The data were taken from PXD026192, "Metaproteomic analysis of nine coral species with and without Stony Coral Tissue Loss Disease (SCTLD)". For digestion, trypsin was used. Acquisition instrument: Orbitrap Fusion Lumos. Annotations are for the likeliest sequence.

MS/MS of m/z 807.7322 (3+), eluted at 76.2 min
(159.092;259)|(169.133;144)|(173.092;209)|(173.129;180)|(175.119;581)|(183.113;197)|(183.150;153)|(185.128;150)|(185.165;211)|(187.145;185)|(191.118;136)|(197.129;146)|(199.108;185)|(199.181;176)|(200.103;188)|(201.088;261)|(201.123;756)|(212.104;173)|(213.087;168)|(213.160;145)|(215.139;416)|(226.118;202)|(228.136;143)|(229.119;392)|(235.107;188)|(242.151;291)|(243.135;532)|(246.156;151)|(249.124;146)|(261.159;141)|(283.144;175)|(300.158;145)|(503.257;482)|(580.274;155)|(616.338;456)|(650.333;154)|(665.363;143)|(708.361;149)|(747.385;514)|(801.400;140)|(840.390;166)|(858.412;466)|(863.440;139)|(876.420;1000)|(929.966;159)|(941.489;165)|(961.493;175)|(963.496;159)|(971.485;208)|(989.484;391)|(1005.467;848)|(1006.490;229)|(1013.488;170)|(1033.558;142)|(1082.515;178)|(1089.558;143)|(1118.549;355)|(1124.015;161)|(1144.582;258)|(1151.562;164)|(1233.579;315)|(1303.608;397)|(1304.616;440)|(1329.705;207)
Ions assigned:
m/z 175.119: y1 +R
m/z 246.156: y2 +A
m/z 503.257: y4 +NE(me)
m/z 616.338: y5 +L
m/z 747.385: y6 +M
m/z 1005.467: y8 +EE
m/z 1118.549: y9 +L
m/z 1233.579: y10 +D
m/z 1304.616: y11 +A
m/z 876.420: b8
m/z 1303.608: b12
m/z 300.158: y5-NH3 2+
m/z 858.412: b8-H2O
m/z 971.485: b9-H2O
m/z 187.145: internal-TL-CO
m/z 197.129: internal-TL-H2O
m/z 200.103: internal-QA
m/z 201.123: internal-DL-CO
m/z 215.139: internal-TL
m/z 228.136: internal-LN
m/z 229.119: internal-DL
m/z 242.151: internal-LQ
m/z 243.135: internal-LE
Possible sequences: {"KLEGEMSTLQADLEEMLNE(me)AR": "85%"}
PTMs: methylation on E19 | Calculated monoisotopic mass: 2420.1563 Da | Intensity explained: 56% | Order taken from the database: K1-T8, L9-Q10, N18-E19